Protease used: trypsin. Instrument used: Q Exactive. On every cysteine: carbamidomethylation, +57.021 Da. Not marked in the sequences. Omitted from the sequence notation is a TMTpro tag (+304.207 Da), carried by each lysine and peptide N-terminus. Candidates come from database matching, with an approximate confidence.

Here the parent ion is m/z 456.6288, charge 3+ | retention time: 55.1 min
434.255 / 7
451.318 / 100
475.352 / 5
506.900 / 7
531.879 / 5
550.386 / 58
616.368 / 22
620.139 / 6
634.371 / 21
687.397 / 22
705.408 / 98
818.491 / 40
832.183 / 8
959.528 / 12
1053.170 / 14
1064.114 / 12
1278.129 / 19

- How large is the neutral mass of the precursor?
  Using (m/z − 1.00728) × 3, the mass is 1366.865 Da.

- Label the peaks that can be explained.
  451.318: y1 +K
550.386: y2 +V
434.255: b1 +E
634.371: b3 +LS
705.408: b4 +A
818.491: b5 +L
687.397: b4-H2O

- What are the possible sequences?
  ELSALVK
Estimated confidence: 98%

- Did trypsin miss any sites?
  Count: 0.

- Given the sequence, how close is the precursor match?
  The calculated value is m/z 456.6300, and the resulting error is -2.6 ppm.